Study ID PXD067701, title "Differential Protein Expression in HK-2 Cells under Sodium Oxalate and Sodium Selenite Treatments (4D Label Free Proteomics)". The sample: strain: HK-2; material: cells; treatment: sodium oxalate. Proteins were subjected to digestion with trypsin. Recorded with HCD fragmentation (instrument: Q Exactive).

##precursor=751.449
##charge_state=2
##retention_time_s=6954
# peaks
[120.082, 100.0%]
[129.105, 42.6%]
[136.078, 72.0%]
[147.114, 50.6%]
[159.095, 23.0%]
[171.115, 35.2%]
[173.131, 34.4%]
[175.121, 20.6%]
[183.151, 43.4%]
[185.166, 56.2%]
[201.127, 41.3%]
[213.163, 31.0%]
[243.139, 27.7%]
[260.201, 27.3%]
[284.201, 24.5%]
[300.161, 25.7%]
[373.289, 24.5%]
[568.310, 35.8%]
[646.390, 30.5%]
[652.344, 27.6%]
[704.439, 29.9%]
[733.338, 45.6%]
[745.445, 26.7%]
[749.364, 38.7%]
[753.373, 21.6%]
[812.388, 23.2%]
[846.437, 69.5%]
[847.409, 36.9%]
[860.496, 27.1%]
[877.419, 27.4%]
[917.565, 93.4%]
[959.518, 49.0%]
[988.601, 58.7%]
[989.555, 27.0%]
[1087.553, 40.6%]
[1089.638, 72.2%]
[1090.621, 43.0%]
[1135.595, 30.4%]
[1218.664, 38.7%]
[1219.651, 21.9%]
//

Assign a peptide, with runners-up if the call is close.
{"LGIETAGGVMTVLIK": 0.99}

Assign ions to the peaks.
y1 = 147.114, y2 = 260.201, y3 = 373.289, y6 = 704.439, y9 = 917.565, y10 = 988.601, y11 = 1089.638, y12 = 1218.664, b2 = 171.115, b3 = 284.201, y1-H2O = 129.105, GIE internal = 300.161

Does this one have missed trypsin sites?
The peptide contains none.